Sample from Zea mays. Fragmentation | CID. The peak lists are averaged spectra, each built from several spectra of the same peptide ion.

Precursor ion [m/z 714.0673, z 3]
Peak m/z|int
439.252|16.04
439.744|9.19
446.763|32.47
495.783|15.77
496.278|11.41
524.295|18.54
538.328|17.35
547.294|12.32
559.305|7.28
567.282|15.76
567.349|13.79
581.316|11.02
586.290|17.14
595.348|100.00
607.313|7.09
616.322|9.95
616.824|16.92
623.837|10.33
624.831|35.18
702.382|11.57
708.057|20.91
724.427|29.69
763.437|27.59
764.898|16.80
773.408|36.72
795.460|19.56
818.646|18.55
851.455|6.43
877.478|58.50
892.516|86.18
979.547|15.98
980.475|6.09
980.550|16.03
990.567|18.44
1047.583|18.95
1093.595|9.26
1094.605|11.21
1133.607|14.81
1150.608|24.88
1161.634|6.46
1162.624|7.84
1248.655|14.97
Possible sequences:
  LRDPIPANLGNSPASVVVLAH	0.99
PTMs: none
Elemental formula: C95H158N28O28
Calculated monoisotopic mass: 2139.1800 Da
Intensity explained: 86%
Backbone bonds with an ion: 11 of 20
Stretches of unproven order: L1-I5, P6-A7, S15-V16, V18-H21
Ion assignments: 538.328 (y5) | 724.427 (y7) | 795.460 (y8) | 892.516 (y9) | 446.763 (y9^2+) | 979.547 (y10) | 1093.595 (y11) | 547.294 (y11^2+) | 1150.608 (y12) | 773.408 (y16^2+) | 595.348 (b5) | 763.437 (b7) | 877.478 (b8) | 990.567 (b9) | 495.783 (b9^2+) | 1047.583 (b10) | 524.295 (b10^2+) | 1161.634 (b11) | 581.316 (b11^2+) | 1248.655 (b12) | 624.831 (b12^2+) | 851.455 (b17^2+) | 623.837 (y13-NH3^2+) | 764.898 (y16-NH3^2+) | 616.322 (b12-NH3^2+) | 567.349 (a5) | 708.057 (prec-H2O^3+) | 567.282 (PANLGN internal) | 496.278 (b9^2+ isotope) | 980.550 (y10 isotope) | 1094.605 (y11 isotope) | 1162.624 (b11 isotope)